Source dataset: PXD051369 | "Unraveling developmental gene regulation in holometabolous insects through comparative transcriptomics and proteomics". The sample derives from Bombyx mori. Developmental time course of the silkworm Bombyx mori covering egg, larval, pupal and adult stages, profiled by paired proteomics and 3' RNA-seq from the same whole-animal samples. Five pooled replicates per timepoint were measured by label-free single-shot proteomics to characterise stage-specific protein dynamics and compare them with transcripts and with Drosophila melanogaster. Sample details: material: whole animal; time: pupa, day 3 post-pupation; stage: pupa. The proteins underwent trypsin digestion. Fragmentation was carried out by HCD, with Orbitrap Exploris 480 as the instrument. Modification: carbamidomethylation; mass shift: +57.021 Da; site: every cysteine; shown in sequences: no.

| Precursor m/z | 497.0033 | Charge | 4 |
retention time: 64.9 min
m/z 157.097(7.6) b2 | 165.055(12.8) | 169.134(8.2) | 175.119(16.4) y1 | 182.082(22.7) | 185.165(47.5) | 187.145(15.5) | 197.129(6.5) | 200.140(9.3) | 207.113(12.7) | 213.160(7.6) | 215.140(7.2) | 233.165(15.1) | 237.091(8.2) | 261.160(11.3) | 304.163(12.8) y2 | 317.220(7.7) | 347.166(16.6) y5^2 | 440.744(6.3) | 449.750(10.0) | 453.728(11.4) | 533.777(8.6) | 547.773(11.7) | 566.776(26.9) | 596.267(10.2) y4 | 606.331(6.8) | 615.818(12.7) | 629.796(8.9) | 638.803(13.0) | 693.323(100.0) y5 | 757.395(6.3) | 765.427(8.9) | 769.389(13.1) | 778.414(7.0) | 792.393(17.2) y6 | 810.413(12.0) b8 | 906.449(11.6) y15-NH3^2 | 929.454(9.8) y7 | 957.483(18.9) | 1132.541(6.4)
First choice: VGSSLHTQVFHVPYEER
Confidence: high
Other contenders: none found
Modifications: none
Molecular formula: C89H133N25O27
Calculated mass: 1983.9803 Da
Intensity explained: 37%
Residues the ladder does not order: V1-G2, S3-Q8, V9-F10, Y14-E15